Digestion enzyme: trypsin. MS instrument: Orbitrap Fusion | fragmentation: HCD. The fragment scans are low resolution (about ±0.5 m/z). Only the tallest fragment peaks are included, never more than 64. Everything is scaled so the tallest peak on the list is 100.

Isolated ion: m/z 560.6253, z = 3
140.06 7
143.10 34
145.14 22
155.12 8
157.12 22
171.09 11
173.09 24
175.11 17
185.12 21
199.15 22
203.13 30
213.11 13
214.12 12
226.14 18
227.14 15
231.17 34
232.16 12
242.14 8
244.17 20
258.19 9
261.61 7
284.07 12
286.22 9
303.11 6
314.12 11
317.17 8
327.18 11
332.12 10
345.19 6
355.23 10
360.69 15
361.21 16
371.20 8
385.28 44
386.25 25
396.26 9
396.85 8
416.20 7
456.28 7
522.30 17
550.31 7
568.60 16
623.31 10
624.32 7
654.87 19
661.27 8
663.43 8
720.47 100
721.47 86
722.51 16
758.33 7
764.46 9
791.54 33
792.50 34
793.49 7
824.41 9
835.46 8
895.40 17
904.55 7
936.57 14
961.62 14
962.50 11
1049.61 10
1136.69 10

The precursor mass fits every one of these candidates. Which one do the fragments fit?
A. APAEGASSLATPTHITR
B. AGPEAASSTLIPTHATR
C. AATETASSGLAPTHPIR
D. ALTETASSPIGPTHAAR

C fits best.

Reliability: 99%
Assigned peaks: 175.11 (y1) | 385.28 (y3) | 522.30 (y4) | 261.61 (y4(2+)) | 623.31 (y5) | 720.47 (y6) | 791.54 (y7) | 396.26 (y7(2+)) | 904.55 (y8) | 961.62 (y9) | 568.60 (y11(2+)) | 143.10 (b2) | 244.17 (b3) | 157.12 (y1-H2O) | 226.14 (b3-H2O) | 355.23 (b4-H2O) | 456.28 (b5-H2O) | 758.33 (b9-H2O) | 345.19 (a4) | 962.50 (y9 M+1)